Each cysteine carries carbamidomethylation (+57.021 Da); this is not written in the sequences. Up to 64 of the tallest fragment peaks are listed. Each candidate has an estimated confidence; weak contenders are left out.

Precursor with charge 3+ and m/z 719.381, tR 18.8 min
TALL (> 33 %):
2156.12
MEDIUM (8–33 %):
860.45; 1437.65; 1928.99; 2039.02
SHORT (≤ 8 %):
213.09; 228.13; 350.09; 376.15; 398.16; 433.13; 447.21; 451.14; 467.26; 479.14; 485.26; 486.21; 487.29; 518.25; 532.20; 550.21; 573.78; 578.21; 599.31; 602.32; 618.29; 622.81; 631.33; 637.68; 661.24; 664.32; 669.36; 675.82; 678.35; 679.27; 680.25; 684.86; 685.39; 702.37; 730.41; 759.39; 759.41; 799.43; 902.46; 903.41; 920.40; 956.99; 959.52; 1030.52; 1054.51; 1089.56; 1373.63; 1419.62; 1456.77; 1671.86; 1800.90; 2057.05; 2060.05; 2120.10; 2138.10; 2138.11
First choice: VQKENTVIVDGAGDKDAIAGR - 99%
Elemental formula: C90H154N28O33
Intensity explained: 61%
Cleavages seen: 13 of 20
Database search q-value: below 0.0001
Residues the ladder does not order: V9-D10, G11-A12, G13-D14, A17-R21
Assignments: b(2) 228.13; b(4)-H2O 467.26; b(4) 485.26; y(5) 487.29; b(5) 599.31; y(6) 602.32; y(13)++ 622.81; y(7) 730.41; b(7) 799.43; y(9) 902.46; y(11) 1030.52; y(15) 1456.77; y(17) 1671.86; y(18) 1800.90; y(19) 1928.99; y(20)-H2O 2039.02; y(20) 2057.05; precursor 2156.12

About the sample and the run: The peptides result from digestion with trypsin.